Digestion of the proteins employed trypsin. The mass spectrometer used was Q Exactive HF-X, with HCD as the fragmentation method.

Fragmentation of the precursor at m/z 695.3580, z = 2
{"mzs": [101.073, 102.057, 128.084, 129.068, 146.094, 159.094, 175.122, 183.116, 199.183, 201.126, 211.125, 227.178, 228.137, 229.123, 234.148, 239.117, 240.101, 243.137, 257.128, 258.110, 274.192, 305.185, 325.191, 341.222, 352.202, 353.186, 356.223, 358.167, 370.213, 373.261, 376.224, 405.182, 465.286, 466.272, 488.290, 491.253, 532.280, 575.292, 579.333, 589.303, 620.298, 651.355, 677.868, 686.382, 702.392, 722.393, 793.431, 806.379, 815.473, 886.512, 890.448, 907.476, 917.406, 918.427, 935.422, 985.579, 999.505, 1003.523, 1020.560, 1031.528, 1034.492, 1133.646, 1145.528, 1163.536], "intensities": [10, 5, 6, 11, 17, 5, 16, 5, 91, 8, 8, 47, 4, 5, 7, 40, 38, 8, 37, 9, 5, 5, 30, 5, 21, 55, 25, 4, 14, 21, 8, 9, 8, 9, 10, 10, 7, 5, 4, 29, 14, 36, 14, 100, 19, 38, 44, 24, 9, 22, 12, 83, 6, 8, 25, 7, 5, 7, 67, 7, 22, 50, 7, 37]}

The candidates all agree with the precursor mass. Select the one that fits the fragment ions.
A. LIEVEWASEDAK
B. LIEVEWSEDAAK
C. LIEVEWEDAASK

C = LIEVEWEDAASK.

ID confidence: secure, 99%
Labelled peaks:
102.06	Imm-E
159.09	Imm-W
199.18	a2
227.18	b2
234.15	y2
258.11	internal DAA
305.19	y3
356.22	b3
358.17	internal EVE
376.22	y4
491.25	y5
620.30	y6
806.38	y7
917.41	y8-H2O
935.42	y8
1034.49	y9
1145.53	y10-H2O
1163.54	y10